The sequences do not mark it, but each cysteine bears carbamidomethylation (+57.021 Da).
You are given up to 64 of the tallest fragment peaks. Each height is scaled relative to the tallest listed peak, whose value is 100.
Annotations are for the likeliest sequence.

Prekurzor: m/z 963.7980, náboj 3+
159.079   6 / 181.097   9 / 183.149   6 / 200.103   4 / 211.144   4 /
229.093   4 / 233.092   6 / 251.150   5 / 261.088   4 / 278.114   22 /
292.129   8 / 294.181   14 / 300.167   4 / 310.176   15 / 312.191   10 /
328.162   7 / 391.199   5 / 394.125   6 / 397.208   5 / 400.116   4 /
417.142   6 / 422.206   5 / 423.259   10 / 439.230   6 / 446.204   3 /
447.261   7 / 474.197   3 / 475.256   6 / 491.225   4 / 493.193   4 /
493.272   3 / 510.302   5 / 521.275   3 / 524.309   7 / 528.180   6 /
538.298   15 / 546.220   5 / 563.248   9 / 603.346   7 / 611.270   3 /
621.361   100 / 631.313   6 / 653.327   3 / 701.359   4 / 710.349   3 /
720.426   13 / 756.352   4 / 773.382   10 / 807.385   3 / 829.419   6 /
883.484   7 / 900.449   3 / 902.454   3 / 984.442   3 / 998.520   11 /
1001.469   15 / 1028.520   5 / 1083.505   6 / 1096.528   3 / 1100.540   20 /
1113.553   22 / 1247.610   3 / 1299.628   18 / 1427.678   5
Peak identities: int PI-CO = 183.15; int QA = 200.10; int PI = 211.14; int GGN = 229.09; b2-NH3 = 261.09; b2 = 278.11; int YQ = 292.13; int PTL-H2O = 294.18; y2 = 310.18; int PTL = 312.19; int QAQ = 328.16; b3 = 391.20; int DDY = 394.13; int WDD = 417.14; y3 = 423.26; int PIGGN = 439.23; int PTLY = 475.26; int YQAQ = 491.23; int DDYV = 493.19; y4 = 524.31; int PIGGNV = 538.30; b5-NH3 = 546.22; b5 = 563.25; y5-H2O = 603.35; y5 = 621.36; y6 = 720.43; b7-NH3 = 756.35; b7 = 773.38; y7 = 883.48; b10-NH3 = 984.44; y8 = 998.52; b10 = 1001.47; b11-NH3 = 1083.51; y9-NH3 = 1096.53; b11 = 1100.54; y9 = 1113.55; y10 = 1299.63; y11 = 1427.68
Peptide call: YNLGDPIGGNVYQAQWDDYVPTLYK, 99%
PTMs: none; Molecular formula: C134H189N31O41; Error: +2.2 ppm; Bond coverage: 16 of 24; Observed mass: 2888.372 Da; Order not shown by the fragments: Y1-N2, G4-D5, P6-I7, G8-N10, Y12-A14, Y24-K25

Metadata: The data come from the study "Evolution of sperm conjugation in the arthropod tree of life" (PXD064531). Sample details: organism: Cuerna striata; material: spermatostyles (pooled from several males); extract: SDS-PAGE gel slice, in-gel tryptic digest; fraction: gel slice 3. The peptides come from proteins digested with trypsin. Data acquired on Orbitrap Fusion Lumos.